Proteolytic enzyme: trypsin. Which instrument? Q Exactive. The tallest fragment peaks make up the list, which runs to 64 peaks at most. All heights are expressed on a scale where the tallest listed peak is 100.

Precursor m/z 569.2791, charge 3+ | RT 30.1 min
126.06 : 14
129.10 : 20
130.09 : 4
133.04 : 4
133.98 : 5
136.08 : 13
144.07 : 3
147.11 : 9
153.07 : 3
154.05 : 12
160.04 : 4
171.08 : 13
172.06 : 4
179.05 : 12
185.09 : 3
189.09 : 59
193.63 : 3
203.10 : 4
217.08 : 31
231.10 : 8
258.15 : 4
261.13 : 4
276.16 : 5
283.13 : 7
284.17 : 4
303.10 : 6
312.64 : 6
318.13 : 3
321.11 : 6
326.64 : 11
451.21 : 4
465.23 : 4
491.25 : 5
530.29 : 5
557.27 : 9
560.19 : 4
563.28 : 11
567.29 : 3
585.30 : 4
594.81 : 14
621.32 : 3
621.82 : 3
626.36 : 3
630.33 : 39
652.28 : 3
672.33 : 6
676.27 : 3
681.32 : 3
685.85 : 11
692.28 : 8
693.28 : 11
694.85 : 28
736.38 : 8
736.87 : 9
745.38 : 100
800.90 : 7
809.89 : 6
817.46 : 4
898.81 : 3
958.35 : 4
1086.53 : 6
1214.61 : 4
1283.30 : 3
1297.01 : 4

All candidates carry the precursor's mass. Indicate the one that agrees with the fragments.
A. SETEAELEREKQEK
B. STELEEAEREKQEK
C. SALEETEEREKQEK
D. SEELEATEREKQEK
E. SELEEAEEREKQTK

A fits best.

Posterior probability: 99%
Fragment annotation:
- 129.10: y1-H2O+
- 130.09: y1-NH3+
- 147.11: y1+
- 189.09: a2+
- 203.10: internal-ET-CO
- 217.08: b2+
- 231.10: internal-ET
- 258.15: y2-H2O+
- 276.16: y2+
- 318.13: b3+
- 465.23: y7-NH3++
- 530.29: y8++
- 563.28: precursor-H2O+++
- 594.81: y9++
- 621.82: y10-NH3++
- 630.33: y10++
- 685.85: y11-H2O++
- 694.85: y11++
- 736.38: y12-H2O++
- 736.87: y12-NH3++
- 745.38: y12++
- 800.90: y13-H2O++
- 809.89: y13++
- 817.46: y6+